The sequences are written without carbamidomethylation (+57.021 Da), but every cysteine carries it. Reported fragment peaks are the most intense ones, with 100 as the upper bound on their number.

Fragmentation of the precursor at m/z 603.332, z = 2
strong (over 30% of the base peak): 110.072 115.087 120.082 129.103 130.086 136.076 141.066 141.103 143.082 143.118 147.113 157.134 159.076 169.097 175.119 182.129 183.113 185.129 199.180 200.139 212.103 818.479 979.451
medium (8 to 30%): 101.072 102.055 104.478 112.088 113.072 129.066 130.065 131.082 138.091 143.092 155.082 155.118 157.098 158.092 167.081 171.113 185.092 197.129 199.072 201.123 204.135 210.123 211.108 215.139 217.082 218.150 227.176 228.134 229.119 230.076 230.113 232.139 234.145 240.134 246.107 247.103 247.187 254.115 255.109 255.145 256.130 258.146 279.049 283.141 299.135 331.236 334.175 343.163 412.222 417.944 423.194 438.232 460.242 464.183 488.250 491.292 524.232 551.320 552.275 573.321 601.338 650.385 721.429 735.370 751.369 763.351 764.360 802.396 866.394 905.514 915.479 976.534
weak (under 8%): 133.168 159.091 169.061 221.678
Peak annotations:
mz,ion
147.113,y1
218.150,y2
331.236,y3
551.320,y5
650.385,y6
721.429,y7
818.479,y8
905.514,y9
976.534,y10
143.082,b2
230.113,b3
129.103,y1-H2O
130.086,y1-NH3
200.139,y2-H2O
201.123,y2-NH3
212.103,b3-H2O
283.141,b4-H2O
115.087,a2
228.134,internal AVG
246.107,internal SAS
256.130,internal ASP
334.175,internal GYL
343.163,internal SASP
488.250,internal PAVGY
601.338,internal PAVGYL
136.076,immonium Y
Interpretation: AASASPAVGYLAK
Certainty: 99%
Other contenders: nothing close
Modified residues: none
Formula: C54H88N14O17
Theoretical neutral mass: 1204.6452 Da
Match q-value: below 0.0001
Protein: oxoglutarate dehydrogenase (succinyl-transferring) (sucA, A0ABR4RIU2)
Organism: Bordetella bronchiseptica
Neutral mass: 1204.649 Da
Stretches of unproven order: G9-Y10

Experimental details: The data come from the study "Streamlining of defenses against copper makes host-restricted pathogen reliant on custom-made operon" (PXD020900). Material from Bordetella bronchiseptica was analysed. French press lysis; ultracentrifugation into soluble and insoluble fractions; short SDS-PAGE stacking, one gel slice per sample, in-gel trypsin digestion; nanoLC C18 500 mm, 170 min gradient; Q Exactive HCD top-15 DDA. Experimental condition: material: cells; medium: Stainer-Scholte medium. Enzyme: trypsin. Run on Q Exactive.